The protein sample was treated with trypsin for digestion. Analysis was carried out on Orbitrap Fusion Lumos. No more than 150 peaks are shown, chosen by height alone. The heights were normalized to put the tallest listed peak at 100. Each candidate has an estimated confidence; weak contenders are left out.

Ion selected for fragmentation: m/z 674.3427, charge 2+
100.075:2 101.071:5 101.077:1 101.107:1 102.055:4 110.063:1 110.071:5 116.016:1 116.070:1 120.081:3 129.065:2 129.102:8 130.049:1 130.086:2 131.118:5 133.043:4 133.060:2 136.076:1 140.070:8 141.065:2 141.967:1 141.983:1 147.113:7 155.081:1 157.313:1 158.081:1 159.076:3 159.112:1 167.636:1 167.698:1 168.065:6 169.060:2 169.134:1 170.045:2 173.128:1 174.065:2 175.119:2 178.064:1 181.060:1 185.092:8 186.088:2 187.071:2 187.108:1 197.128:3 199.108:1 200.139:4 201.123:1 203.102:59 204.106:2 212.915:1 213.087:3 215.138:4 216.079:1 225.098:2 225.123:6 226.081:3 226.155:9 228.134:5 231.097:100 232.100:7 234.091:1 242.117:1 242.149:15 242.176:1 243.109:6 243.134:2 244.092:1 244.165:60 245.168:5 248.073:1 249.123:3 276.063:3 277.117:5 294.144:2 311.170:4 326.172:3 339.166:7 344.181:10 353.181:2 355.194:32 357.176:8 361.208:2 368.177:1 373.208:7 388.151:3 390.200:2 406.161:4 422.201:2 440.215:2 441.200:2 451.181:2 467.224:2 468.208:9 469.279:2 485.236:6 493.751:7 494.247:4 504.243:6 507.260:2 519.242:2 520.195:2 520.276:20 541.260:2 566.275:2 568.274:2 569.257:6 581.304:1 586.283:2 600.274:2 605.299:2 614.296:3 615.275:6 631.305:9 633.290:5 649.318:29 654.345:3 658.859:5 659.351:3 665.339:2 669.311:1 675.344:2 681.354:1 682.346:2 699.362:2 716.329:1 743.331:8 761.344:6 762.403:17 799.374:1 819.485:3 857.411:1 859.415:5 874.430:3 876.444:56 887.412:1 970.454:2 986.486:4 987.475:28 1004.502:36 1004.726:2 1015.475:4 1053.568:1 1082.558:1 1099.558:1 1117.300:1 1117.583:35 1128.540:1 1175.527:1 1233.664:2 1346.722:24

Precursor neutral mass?
The neutral mass is 1346.671 Da, from (m/z − 1.00728) × 2.

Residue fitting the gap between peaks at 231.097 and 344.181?
It works out to 113.084, which fits leucine or isoleucine (L/I) (residue mass 113.084).

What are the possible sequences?
TEIQNIEFEPK (99%)

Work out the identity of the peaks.
231.097 b2; 244.165 y2; 203.102 a2; 876.444 y7; 1004.502 y8; 1117.583 y9; 355.194 y3-H2O; 649.318 y5; 987.475 y8-NH3; 520.276 y4; 762.403 y6; 242.149 int IQ; 344.181 b3; 226.155 y2-H2O; 631.305 y5-H2O; 129.102 y1-H2O; 357.176 int NIE; 339.166 int NIE-H2O; 493.751 y8-H2O++; 232.100 b2 isotope; 147.113 y1; 373.208 y3; 569.257 b5-NH3; 243.109 int QN; 504.243 int NIEF; 485.236 int EIQN; 225.123 int EI-H2O; 228.134 int NI; 101.071 immonium Q; 277.117 int EF; 859.415 y7-NH3; 245.168 y2 isotope; 986.486 y8-H2O; 215.138 int EI-CO; 102.055 immonium E; 406.161 int EFE; 200.139 int NI-CO; 213.087 b2-H2O; 326.172 b3-H2O; 120.081 immonium F; 388.151 int EFE-H2O; 249.123 int EF-CO; 243.134 int EI; 130.086 y1-NH3; 586.283 b5; 665.339 prec-H2O++; 469.279 int IQNI; 204.106 a2 isotope; 390.200 int IEF; 699.362 b6; 568.274 b5-H2O; 519.242 int IEFE; 681.354 b6-H2O; 101.107 immonium K

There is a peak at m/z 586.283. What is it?
At m/z 586.283: b5, corresponding to the first 5 residues (TEIQN), charge 1+.